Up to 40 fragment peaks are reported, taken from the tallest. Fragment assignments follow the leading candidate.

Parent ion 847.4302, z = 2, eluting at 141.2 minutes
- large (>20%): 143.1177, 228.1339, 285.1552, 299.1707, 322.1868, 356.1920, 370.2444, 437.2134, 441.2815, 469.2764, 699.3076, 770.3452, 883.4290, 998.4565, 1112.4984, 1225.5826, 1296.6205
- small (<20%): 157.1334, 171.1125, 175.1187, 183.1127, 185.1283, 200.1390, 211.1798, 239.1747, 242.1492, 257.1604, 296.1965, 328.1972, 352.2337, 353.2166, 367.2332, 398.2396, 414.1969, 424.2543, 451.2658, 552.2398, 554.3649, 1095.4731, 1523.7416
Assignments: a2 143.1177; int IA-CO 157.1334; b2 171.1125; y1 175.1187; int IA 185.1283; a3 200.1390; b3 228.1339; int GIA 242.1492; a4 257.1604; b4 285.1552; int AIN 299.1707; y2 322.1868; a5 370.2444; b5 398.2396; int AIND 414.1969; y3 437.2134; a6 441.2815; b6-H2O 451.2658; b6 469.2764; y4 552.2398; y5 699.3076; y6 770.3452; y7 883.4290; y8 998.4565; y9-NH3 1095.4731; y9 1112.4984; y10 1225.5826; y11 1296.6205; y14 1523.7416
Putative peptide: GLGGIAINDLAFDDFR, probability 0.99
Precursor mass error: -0.8 ppm; Bonds covered: 14 of 15; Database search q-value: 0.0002; Observed mass: 1692.846 Da

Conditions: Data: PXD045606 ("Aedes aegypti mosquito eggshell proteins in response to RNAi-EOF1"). Sample: Aedes aegypti aegypti. Sample details: material: eggshell from mature ovarian follicles; extract: 6 M guanidine hydrochloride extraction, gel band; time: 4 days after blood meal. Proteolytic enzyme: trypsin. What were the spectra measured on? Q Exactive Plus.